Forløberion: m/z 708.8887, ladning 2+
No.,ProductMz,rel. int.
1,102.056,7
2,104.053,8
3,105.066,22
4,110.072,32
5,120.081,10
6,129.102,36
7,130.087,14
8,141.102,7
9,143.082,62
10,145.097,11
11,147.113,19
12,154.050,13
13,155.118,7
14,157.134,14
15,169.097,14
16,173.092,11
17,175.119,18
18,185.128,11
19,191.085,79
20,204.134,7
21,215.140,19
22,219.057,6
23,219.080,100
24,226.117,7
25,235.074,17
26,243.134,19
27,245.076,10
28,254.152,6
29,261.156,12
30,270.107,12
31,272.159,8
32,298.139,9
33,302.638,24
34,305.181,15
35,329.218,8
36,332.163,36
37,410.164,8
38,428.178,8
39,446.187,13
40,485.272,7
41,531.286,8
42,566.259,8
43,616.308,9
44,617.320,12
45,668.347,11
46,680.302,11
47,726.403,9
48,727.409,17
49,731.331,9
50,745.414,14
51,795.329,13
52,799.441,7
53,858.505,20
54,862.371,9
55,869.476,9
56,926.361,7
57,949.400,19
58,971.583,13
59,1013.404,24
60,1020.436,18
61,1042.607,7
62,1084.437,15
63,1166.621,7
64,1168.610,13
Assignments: 129.102 y1-H2O, 858.505 y7, 147.113 y1, 727.409 y6-H2O, 130.087 y1-NH3, 745.414 y6, 971.583 y8, 446.187 b5, 617.320 y5, 270.107 b3-H2O, 261.156 y2, 145.097 a2, 173.092 b2, 428.178 b5-H2O, 485.272 y4-NH3, 1042.607 y9
Rank 1: ATDSAIIKDQLNK 99%
Modifications: none
Chemical formula: C60H105N17O22
Calculated monoisotopic mass: 1415.7620 Da
Precursor mass error: +0.6 ppm
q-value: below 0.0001
Organism: Echinococcus multilocularis
Neutral mass: 1415.763 Da
Stretches of unproven order: A1-T2, D3-S4, D9-L11

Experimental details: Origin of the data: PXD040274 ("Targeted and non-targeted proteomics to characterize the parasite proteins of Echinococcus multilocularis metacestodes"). Material from Echinococcus multilocularis was analysed. Experimental condition: material: metacestode vesicle tissue; method: nanoLC C18, Q Exactive, data-dependent label-free. The proteins underwent trypsin digestion. Which fragmentation method? HCD.